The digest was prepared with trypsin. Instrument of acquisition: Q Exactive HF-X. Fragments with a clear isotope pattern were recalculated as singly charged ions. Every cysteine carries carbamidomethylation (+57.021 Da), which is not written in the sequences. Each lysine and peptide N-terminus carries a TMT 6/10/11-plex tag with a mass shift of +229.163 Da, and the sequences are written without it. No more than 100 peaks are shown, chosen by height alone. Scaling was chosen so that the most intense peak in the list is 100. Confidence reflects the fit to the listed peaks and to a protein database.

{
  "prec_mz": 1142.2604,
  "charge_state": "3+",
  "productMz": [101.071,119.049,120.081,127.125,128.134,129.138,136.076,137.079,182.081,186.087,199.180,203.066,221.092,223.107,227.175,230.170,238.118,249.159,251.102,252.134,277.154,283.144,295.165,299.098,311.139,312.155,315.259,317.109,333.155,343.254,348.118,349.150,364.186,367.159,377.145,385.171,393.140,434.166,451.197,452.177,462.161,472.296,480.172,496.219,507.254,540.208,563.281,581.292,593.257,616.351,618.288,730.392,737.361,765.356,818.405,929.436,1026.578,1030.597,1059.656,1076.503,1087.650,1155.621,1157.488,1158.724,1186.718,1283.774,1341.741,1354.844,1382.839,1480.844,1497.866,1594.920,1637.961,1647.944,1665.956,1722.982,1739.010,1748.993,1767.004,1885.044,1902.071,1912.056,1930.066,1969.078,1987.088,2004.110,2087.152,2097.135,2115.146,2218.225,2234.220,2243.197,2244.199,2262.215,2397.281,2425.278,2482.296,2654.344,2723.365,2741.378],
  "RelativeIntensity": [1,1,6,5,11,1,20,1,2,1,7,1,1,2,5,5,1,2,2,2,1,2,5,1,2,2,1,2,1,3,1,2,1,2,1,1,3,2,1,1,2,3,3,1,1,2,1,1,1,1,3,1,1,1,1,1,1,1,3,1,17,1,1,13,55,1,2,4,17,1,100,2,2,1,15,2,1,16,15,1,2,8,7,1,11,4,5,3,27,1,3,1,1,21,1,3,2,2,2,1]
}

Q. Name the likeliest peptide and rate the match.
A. IEGSNKVPVDPATYGQFYGGDSYIILY, 99%

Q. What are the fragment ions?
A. 1497.866 -> b10+; 1186.718 -> b7+; 2115.146 -> b16+; 2262.215 -> b17+; 136.076 -> imm Y; 1087.650 -> b6+; 1382.839 -> b9+; 1748.993 -> b13-H2O+; 1767.004 -> b13+; 1665.956 -> b12+; 1158.724 -> a7+; 128.134 -> tag reporter; 1987.088 -> b15+; 1912.056 -> b14-H2O+; 1930.066 -> b14+; 199.180 -> internal II-CO; 120.081 -> imm F; 230.170 -> whole tag; 2087.152 -> a16+; 295.165 -> y2+; 227.175 -> internal II; 127.125 -> tag reporter; 1354.844 -> a9+; 2234.220 -> a17+; 1059.656 -> a6+; 2425.278 -> b18+; 393.140 -> internal YGGD; 2097.135 -> b16-H2O+; 472.296 -> b2+; 343.254 -> b1+; 618.288 -> internal PATYGQ; 1594.920 -> b11+; 283.144 -> internal FY-CO; 349.150 -> internal YGQ; 2723.365 -> b22-H2O+; 251.102 -> internal SY; 317.109 -> internal GGDS; 1637.961 -> a12+; 182.081 -> y1+; 2482.296 -> b19+; 2654.344 -> b21+; 311.139 -> internal FY; 312.155 -> internal PVD; 1902.071 -> a14+; 223.107 -> internal SY-CO; 221.092 -> internal YG; 186.087 -> internal GQ; 277.154 -> y2-H2O+; 2741.378 -> b22+; 364.186 -> internal SYI; 1283.774 -> b8+; 315.259 -> a1+; 333.155 -> internal GQF; 2397.281 -> a18+; 1969.078 -> b15-H2O+; 1480.844 -> b10-NH3+; 137.079 -> imm Y iso1; 203.066 -> internal DS; 1739.010 -> a13+; 129.138 -> tag reporter; 616.351 -> b4+; 581.292 -> internal PVDPAT; 730.392 -> b5+; 1647.944 -> b12-H2O+; 496.219 -> internal YGQF; 101.071 -> imm Q; 385.171 -> internal DPAT

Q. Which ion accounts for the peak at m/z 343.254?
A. m/z 343.254 = b1+; the first residue (I), charge 1+.

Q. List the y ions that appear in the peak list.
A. y1 and y2.

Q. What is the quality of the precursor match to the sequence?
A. From the calculated m/z, 1142.2621, an error of -1.5 ppm follows.